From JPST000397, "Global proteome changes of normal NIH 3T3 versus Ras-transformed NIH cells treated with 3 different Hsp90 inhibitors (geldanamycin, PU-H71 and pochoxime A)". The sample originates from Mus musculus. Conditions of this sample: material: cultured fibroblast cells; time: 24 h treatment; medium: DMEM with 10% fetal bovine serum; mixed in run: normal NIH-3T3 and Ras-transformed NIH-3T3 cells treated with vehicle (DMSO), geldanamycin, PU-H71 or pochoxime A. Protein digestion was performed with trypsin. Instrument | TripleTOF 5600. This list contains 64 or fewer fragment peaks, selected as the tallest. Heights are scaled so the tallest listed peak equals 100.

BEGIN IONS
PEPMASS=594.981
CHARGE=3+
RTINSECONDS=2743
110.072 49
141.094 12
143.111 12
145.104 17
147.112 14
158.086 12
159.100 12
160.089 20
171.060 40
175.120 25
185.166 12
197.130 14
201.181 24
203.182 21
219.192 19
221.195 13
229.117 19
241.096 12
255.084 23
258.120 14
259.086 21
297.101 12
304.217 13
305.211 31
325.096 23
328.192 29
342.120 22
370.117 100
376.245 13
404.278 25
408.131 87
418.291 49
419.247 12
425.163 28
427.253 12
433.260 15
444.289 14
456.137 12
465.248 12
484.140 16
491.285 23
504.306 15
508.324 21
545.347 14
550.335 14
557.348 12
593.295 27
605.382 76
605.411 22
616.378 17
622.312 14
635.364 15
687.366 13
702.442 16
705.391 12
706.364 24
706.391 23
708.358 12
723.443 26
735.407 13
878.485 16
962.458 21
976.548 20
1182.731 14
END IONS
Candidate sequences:
1. [iTRAQ8plex]-AMDLVQEEFLQR (confidence 90%)
Modified residues: an iTRAQ 8-plex tag on the N-terminus
Cleavages seen: 4 of 11
Organism: Mus musculus
Ion assignments: {"175.12": "y(1)", "305.21": "whole tag", "376.25": "b(1)", "622.31": "b(3)", "735.41": "b(4)"}